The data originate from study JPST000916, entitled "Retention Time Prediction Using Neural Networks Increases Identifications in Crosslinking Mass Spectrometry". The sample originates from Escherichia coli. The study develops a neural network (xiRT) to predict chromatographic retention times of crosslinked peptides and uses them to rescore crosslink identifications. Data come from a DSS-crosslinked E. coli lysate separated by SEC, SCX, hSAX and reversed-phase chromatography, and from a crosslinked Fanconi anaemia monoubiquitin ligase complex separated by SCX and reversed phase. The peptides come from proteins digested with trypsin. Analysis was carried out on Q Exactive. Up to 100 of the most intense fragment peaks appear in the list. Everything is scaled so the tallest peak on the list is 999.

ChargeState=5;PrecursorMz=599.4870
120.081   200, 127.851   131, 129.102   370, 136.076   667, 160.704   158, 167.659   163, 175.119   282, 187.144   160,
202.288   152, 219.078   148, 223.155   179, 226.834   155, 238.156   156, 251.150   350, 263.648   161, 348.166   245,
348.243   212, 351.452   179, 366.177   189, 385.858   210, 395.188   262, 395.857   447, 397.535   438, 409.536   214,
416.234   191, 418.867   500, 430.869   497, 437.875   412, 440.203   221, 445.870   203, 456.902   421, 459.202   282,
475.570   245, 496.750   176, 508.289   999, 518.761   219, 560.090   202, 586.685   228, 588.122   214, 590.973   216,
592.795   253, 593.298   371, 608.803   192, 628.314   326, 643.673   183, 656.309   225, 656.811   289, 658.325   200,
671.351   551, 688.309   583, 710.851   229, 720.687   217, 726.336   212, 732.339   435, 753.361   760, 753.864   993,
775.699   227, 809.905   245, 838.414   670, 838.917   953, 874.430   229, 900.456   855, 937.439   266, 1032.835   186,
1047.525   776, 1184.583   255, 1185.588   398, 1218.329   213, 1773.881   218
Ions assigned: 175.119 = y1; 508.289 = y4; 671.351 = y5; 900.456 = y7; 1047.525 = y8; 1184.583 = y9; 592.795 = y9++; 628.314 = y10++; 753.361 = y12++; 809.905 = y13++; 838.414 = y14++; 251.150 = b2; 366.177 = b3; 440.203 = b11+++; 688.309 = b12++; 459.202 = b12+++; 732.339 = b19+++; 348.166 = b3-H2O; 223.155 = a2; 586.685 = prec-CH4SO^5; 219.078 = internal M[+15.9949]A; 120.081 = immonium F; 136.076 = immonium Y; 593.298 = y9++ isotope; 753.864 = y12++ isotope; 838.917 = y14++ isotope
First choice: HLDDRKSTM[+15.9949]M[+15.9949]AGLSYAHFTQYGYLR
Posterior probability: 99%
Could also be: none
Modifications: oxidation on M9 and oxidation on M10 | Molecular formula: C131H197N37O40S2 | Theoretical neutral mass: 2992.3960 Da | Mass error: +0.9 ppm | Explained intensity: 53% | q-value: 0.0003 | From protein: MltA-interacting protein (mipA, P0A908) | Species: Escherichia coli